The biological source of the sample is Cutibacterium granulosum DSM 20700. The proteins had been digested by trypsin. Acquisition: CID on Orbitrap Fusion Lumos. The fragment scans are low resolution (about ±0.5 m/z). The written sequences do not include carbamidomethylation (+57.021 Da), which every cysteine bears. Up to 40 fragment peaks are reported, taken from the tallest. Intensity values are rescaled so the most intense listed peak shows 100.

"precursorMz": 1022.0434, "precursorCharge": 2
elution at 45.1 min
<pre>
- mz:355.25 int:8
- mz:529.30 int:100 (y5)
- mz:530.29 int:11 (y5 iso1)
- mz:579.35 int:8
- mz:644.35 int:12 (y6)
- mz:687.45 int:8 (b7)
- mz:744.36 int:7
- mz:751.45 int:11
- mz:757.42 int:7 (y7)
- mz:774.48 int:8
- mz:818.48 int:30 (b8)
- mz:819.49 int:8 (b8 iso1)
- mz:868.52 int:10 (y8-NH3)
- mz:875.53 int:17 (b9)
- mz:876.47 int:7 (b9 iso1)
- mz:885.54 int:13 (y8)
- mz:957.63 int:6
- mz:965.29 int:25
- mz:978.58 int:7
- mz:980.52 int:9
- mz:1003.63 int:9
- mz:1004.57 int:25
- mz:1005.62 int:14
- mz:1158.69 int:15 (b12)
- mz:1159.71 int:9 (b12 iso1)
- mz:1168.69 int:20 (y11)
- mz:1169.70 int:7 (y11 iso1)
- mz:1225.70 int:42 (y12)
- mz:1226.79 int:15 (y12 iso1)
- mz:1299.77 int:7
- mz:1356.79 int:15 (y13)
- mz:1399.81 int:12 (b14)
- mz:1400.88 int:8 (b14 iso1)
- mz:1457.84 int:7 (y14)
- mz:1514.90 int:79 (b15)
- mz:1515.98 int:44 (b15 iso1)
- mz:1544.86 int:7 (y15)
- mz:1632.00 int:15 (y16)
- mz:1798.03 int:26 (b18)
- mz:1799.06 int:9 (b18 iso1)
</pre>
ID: KIAVSSTMGPSVQIDPADVK (confidence 99%)
Modified residues: none
Elemental formula: C88H151N23O30S
Calculated monoisotopic mass: 2042.0718 Da
Cleavages seen: 11 of 19
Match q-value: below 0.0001
Order not shown by the fragments: K1-V4, P10-V12, P16-D18, V19-K20